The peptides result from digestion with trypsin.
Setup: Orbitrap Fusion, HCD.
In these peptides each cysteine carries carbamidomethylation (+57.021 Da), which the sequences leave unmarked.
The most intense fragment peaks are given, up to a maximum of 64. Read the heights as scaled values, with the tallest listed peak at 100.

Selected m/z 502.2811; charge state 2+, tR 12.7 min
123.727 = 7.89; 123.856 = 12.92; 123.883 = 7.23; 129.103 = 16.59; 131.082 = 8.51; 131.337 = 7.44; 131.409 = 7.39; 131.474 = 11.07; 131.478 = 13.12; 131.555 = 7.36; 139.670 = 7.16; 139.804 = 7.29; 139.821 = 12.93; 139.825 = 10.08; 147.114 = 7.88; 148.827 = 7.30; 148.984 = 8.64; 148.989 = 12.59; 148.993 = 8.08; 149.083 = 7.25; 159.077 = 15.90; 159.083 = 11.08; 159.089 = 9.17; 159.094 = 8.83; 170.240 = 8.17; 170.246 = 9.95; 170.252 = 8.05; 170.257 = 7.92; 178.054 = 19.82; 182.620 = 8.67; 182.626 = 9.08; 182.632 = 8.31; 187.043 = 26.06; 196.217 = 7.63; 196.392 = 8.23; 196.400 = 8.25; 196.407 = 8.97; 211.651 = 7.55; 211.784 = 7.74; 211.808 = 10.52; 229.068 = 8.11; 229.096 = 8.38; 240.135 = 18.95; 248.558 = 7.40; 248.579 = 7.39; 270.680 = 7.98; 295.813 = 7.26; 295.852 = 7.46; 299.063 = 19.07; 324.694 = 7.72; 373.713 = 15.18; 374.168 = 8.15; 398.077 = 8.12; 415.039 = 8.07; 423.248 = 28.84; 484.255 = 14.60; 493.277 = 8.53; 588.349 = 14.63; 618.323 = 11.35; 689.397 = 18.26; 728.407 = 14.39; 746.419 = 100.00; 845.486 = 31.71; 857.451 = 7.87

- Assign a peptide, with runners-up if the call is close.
  - GTVGTGRVEK 99%

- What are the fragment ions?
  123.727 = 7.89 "unknown"; 123.856 = 12.92 "unknown"; 123.883 = 7.23 "unknown"; 129.103 = 16.59 "y1-H2O"; 131.082 = 8.51 "a2"; 131.337 = 7.44 "unknown"; 131.409 = 7.39 "unknown"; 131.474 = 11.07 "unknown"; 131.478 = 13.12 "unknown"; 131.555 = 7.36 "unknown"; 139.670 = 7.16 "unknown"; 139.804 = 7.29 "unknown"; 139.821 = 12.93 "unknown"; 139.825 = 10.08 "unknown"; 147.114 = 7.88 "y1"; 148.827 = 7.30 "unknown"; 148.984 = 8.64 "unknown"; 148.989 = 12.59 "unknown"; 148.993 = 8.08 "unknown"; 149.083 = 7.25 "unknown"; 159.077 = 15.90 "b2"; 159.083 = 11.08 "unknown"; 159.089 = 9.17 "unknown"; 159.094 = 8.83 "unknown"; 170.240 = 8.17 "unknown"; 170.246 = 9.95 "unknown"; 170.252 = 8.05 "unknown"; 170.257 = 7.92 "unknown"; 178.054 = 19.82 "unknown"; 182.620 = 8.67 "unknown"; 182.626 = 9.08 "unknown"; 182.632 = 8.31 "unknown"; 187.043 = 26.06 "unknown"; 196.217 = 7.63 "unknown"; 196.392 = 8.23 "unknown"; 196.400 = 8.25 "unknown"; 196.407 = 8.97 "unknown"; 211.651 = 7.55 "unknown"; 211.784 = 7.74 "unknown"; 211.808 = 10.52 "unknown"; 229.068 = 8.11 "unknown"; 229.096 = 8.38 "unknown"; 240.135 = 18.95 "b3-H2O"; 248.558 = 7.40 "unknown"; 248.579 = 7.39 "unknown"; 270.680 = 7.98 "unknown"; 295.813 = 7.26 "unknown"; 295.852 = 7.46 "unknown"; 299.063 = 19.07 "unknown"; 324.694 = 7.72 "unknown"; 373.713 = 15.18 "y7++"; 374.168 = 8.15 "unknown"; 398.077 = 8.12 "unknown"; 415.039 = 8.07 "unknown"; 423.248 = 28.84 "y8++"; 484.255 = 14.60 "unknown"; 493.277 = 8.53 "p-H2O++"; 588.349 = 14.63 "y5"; 618.323 = 11.35 "unknown"; 689.397 = 18.26 "y6"; 728.407 = 14.39 "b8"; 746.419 = 100.00 "y7"; 845.486 = 31.71 "y8"; 857.451 = 7.87 "b9"

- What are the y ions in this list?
  y1, y5, y6, y7 and y8.

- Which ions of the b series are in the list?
  b2, b8 and b9.